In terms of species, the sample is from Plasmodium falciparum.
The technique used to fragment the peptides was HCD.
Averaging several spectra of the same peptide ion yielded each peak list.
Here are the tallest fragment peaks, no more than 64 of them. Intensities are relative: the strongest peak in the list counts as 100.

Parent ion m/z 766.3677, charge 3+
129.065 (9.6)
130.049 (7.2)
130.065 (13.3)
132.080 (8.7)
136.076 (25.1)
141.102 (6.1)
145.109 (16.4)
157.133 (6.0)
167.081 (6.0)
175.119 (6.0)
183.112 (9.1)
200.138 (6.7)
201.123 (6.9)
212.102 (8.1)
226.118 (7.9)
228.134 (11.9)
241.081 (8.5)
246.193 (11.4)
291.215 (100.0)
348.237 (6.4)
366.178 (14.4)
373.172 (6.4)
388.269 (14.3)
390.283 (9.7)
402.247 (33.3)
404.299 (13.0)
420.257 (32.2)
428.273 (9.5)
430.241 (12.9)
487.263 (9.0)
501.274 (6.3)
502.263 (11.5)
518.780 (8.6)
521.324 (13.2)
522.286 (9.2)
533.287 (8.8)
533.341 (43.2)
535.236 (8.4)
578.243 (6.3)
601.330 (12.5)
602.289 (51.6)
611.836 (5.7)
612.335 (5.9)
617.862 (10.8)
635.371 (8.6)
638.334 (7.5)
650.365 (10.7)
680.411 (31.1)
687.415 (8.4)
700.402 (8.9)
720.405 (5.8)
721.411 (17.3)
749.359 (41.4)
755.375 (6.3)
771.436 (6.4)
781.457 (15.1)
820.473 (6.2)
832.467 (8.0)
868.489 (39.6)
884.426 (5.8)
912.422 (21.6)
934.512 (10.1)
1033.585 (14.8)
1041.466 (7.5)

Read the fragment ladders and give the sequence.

In neutral form, the 3+ precursor at m/z 766.3677 has a mass of 2296.081 Da.

y series, C-terminal end first, starting from the mass of water plus a proton (19.018):
y1 291.215: +272.197 = K(+144.10)
y2 420.257: +129.042 = E
y3 533.341: +113.084 = L/I
y4 680.411: +147.070 = F
y5 781.457: +101.046 = T
y6 868.489: +87.032 = S
Last y ion to MH+: 1428.60 = a gap, left open

The b series is read from the N-terminus and starts from a proton (1.007):
b(n) 487.263: +486.256 = a gap, left open
b(n) 602.289: +115.026 = D
b(n) 749.359: +147.070 = F
b(n) 912.422: +163.063 = Y
b(n) 1041.466: +129.044 = E

b 1041.466 plus y 868.489 differs from the neutral mass plus two protons by 388.14 = a gap, left open

From these steps alone: [gap 486.256]DFYE[gap 388.14]STFLEK(itraq4). I and L are not distinguished.

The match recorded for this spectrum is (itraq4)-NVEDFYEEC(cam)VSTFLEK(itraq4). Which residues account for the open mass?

- (itraq4)-NVE: calculated 486.256, observed 486.256
- EC(cam)V: calculated 388.142, observed 388.14
Peptide mass: 2296.081 Da (calculated).

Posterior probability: 0.99
Labelled peaks:
291.215,y1
420.257,y2
533.341,y3
680.411,y4
781.457,y5
868.489,y6
487.263,b3
602.289,b4
749.359,b5
912.422,b6
1041.466,b7
402.247,y2-H2O
884.426,a6
136.076,imm(Y)
145.109,tag ion